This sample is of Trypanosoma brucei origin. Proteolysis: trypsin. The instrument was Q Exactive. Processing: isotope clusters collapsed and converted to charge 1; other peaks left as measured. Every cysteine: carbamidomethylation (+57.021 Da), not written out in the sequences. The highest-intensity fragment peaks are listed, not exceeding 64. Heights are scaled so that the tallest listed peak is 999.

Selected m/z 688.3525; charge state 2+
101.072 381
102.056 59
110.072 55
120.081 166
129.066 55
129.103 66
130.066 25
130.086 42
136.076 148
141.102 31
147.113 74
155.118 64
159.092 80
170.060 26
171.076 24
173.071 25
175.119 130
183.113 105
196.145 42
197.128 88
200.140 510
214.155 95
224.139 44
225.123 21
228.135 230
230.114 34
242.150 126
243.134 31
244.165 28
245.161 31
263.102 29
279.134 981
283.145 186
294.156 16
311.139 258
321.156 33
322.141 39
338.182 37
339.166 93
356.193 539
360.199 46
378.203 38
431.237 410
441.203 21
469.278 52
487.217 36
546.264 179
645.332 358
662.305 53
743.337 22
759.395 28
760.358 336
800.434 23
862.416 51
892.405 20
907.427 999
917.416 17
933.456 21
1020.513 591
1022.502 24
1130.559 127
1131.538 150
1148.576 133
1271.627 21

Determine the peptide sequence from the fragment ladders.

The 2+ precursor ion, m/z 688.3525, has neutral mass 1374.690 Da.

From a start of water plus a proton (19.018), the y ions read from the C-terminal end:
y1 175.119: +156.101 = R
y3 360.199: +185.080 = a mass that would fit A + N, or G + Q
y4 431.237: +71.038 = A
y5 546.264: +115.027 = D
y6 645.332: +99.068 = V
y7 760.358: +115.026 = D
y8 907.427: +147.069 = F
y9 1020.513: +113.086 = L/I
y10 1148.576: +128.063 = Q
Mass difference, last y ion to MH+: 227.12 = a mass that would fit A + R, or L/I + N, or Q + V

b series, read from the N-terminus, starting from a proton (1.007):
b2 228.135: +227.128 = a mass that would fit A + R, or L/I + N, or Q + V
b3 356.193: +128.058 = Q
b4 469.278: +113.085 = L/I

The steps fix [227.128 Da]QLFDVDA[185.080 Da]R, where a mass stands for residues that they leave open. Mass does not tell L from I, so L stands for either.

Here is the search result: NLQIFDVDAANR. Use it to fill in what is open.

227.128: NL, 227.127 by calculation
185.080: AN, 185.080 by calculation
The whole peptide comes to 1374.689 Da, against 1374.690 measured.

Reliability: 0.99
Assigned peaks: 101.072 = Q immonium | 120.081 = F immonium | 175.119 = y1 | 200.140 = a2 | 214.155 = int. LQ-CO | 228.135 = b2 | 242.150 = int. LQ | 263.102 = int. FD | 338.182 = b3-H2O | 339.166 = b3-NH3 | 356.193 = b3 | 360.199 = y3 | 431.237 = y4 | 469.278 = b4 | 546.264 = y5 | 645.332 = y6 | 743.337 = y7-NH3 | 760.358 = y7 | 907.427 = y8 | 1020.513 = y9 | 1130.559 = y10-H2O | 1131.538 = y10-NH3 | 1148.576 = y10